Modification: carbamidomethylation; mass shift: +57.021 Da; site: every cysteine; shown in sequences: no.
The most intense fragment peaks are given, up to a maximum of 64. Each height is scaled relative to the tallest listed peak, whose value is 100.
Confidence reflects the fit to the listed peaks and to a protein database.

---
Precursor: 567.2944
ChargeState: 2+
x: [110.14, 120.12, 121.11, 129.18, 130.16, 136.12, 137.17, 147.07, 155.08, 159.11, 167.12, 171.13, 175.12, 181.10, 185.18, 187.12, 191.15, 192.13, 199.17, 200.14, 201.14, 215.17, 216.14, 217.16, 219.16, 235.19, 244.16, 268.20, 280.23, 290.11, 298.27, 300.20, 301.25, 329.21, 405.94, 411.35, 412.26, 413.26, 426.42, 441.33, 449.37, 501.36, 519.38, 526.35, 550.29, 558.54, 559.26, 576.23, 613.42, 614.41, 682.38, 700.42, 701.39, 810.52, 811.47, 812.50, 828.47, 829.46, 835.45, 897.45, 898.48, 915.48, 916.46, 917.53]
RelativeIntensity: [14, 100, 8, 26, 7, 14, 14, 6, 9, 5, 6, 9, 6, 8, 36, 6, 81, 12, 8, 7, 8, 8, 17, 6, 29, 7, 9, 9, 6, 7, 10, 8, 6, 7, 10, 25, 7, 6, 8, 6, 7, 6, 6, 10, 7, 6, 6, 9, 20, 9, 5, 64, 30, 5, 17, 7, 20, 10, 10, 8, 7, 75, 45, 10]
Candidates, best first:
  AFSQSSDLIR(+10) [confident]
Molecular formula: C42[13C]6H78N10[15N]4O17
Precursor error: -0.8 ppm
Bond coverage: 8 of 9
Peaks accounted for:
120.12  Imm-F
167.12  y1-H2O
185.18  y1
191.15  a2
201.14  b2-H2O
219.16  b2
280.23  y2-H2O
298.27  y2
405.94  y7-H2O^2
411.35  y3
412.26  y3 isotope
526.35  y4
613.42  y5
614.41  y5 isotope
682.38  y6-H2O
700.42  y6
701.39  y6 isotope
810.52  y7-H2O
811.47  y7-NH3
812.50  y7-NH3 isotope
828.47  y7
829.46  y7 isotope
915.48  y8
916.46  y8 isotope

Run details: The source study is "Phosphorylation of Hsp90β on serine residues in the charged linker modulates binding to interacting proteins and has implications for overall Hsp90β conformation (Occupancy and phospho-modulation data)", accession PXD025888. This one is from Homo sapiens. Source instrument: Orbitrap Fusion. MS2 resolution: low (0.5 m/z tolerance).